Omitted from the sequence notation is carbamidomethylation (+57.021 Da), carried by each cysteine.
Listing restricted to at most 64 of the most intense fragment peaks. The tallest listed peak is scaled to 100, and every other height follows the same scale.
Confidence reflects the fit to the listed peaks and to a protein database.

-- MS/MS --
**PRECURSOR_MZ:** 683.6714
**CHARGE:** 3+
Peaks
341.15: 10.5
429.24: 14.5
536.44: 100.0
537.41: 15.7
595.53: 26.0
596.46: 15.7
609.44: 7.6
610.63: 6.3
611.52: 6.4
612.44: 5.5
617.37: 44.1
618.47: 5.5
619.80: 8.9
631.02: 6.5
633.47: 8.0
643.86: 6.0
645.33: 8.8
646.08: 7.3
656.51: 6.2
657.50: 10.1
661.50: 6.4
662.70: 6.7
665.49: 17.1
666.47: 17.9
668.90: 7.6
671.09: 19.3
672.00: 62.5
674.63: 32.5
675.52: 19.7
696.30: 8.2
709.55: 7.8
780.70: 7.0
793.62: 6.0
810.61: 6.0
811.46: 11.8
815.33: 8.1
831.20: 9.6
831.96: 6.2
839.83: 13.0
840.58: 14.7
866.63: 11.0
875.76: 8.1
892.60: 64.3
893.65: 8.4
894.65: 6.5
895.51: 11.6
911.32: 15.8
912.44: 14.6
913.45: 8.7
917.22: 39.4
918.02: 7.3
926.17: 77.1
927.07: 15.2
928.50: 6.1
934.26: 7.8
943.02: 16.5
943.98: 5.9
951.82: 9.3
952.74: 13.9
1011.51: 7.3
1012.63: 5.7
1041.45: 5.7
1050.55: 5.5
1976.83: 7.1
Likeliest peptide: VVTAPQIADLETDSDM[Oxidation]TVK - 99%
PTMs: oxidation on M16 | Calculated mass: 2047.9984 Da | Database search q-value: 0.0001 | Precursor neutral mass: 2047.992 Da | Residues the ladder does not order: P5-I7, E11-T12, D15-V18
Annotated peaks: 609.44 -> y_5; 619.80 -> b_12 2+; 671.09 -> y_12 2+; 696.30 -> y_6; 709.55 -> b_7; 780.70 -> b_8; 811.46 -> y_7; 831.20 -> y_15-H2O 2+; 839.83 -> y_15 2+; 866.63 -> y_16-H2O 2+; 875.76 -> y_16 2+; 895.51 -> b_9; 917.22 -> y_17-H2O 2+; 926.17 -> y_17 2+; 943.02 -> b_18-H2O 2+; 951.82 -> b_18 2+; 1041.45 -> y_9

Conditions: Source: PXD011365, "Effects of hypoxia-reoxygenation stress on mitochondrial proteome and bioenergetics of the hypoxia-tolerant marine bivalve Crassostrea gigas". Material from Magallana gigas was analysed. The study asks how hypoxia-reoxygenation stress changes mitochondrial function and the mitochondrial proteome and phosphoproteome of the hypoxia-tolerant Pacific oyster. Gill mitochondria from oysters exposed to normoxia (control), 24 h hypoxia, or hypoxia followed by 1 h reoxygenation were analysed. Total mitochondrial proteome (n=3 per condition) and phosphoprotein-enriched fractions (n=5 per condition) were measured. Sample conditions: material: gill mitochondria; extract: phosphoprotein-enriched mitochondrial proteins. The digest was prepared with trypsin. Fragment tolerance: 0.5 m/z.